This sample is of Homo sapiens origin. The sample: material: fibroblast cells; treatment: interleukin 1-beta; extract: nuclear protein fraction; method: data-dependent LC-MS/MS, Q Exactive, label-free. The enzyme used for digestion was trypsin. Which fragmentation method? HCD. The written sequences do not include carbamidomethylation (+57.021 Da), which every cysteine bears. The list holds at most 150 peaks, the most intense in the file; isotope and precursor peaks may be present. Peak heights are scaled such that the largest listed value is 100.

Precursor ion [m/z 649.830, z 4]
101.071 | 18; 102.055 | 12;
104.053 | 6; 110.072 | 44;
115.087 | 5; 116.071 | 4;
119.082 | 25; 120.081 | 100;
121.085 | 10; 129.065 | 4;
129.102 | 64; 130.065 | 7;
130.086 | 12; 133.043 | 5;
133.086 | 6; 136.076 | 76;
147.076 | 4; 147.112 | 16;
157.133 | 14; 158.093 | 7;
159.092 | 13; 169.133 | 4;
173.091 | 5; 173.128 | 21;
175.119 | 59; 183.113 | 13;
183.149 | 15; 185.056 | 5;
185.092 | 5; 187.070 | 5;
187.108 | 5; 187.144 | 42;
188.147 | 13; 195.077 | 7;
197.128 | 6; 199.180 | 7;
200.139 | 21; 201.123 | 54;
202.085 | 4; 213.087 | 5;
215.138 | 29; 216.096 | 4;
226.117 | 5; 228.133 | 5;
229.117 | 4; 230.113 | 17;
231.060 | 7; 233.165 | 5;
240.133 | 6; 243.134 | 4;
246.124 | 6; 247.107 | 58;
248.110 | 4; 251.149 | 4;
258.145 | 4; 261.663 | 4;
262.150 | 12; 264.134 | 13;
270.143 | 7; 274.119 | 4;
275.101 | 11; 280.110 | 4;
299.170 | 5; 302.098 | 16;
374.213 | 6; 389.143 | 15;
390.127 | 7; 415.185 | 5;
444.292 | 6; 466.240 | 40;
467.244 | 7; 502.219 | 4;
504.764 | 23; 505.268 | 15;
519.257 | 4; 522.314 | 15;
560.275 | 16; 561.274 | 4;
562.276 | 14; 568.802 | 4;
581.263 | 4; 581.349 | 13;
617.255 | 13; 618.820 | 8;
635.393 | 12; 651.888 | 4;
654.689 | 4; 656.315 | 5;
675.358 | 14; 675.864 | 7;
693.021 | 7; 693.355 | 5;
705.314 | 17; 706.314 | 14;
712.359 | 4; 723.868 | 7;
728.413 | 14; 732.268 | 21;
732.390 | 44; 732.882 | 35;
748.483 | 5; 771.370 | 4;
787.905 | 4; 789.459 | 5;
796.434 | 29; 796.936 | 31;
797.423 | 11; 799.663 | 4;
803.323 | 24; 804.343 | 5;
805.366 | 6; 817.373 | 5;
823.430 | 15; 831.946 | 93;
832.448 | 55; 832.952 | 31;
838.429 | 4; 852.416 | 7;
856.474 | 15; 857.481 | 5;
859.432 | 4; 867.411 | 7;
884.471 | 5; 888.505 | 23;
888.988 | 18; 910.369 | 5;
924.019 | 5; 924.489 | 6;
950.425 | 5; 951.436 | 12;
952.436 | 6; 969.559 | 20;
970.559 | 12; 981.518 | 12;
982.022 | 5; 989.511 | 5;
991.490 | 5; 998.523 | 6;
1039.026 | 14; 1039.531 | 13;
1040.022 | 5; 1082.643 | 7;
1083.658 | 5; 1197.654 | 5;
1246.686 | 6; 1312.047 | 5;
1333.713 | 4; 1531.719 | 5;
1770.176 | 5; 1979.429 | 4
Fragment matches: 175.119: y1, 466.240: y3, 581.263: y4, 852.416: y7, 504.764: y8(2+), 562.276: y9(2+), 618.820: y10(2+), 675.358: y11(2+), 732.390: y12(2+), 796.434: y13(2+), 831.946: y14(2+), 888.505: y15(2+), 924.019: y16(2+), 981.518: y17(2+), 654.689: y17(3+), 1039.026: y18(2+), 693.021: y18(3+), 823.430: y21(3+), 158.093: y1-NH3, 991.490: y8-NH3, 723.868: y12-NH3(2+), 787.905: y13-NH3(2+), 274.119: b2-H2O, 275.101: b2-NH3, 389.143: b3-H2O, 390.127: b3-NH3, 502.219: b4-H2O, 617.255: b5-H2O, 732.268: b6-H2O, 803.323: b7-H2O, 101.071: a1, 264.134: a2, 302.098: int. DDA, 415.185: int. IDDA, 136.076: Imm-Y, 467.244: y3 M+1, 505.268: y8(2+) M+1, 675.864: y11(2+) M+1, 693.355: y18(3+) M+1, 796.936: y13(2+) M+1, 832.448: y14(2+) M+1, 832.952: y14(2+) M+2, 982.022: y17(2+) M+1, 1039.531: y18(2+) M+1
Proposed peptide: QYDIDDAIAKNLIDRSALDQYR
How sure: almost certain, 99%
Monoisotopic mass: 2595.2929 Da
Backbone bonds with an ion: 16 of 21
From protein: Plectin (PLEC, Q15149)
Protein's organism: Homo sapiens
Stretches of unproven order: Y2-I4, S16-L18, Q20-Y21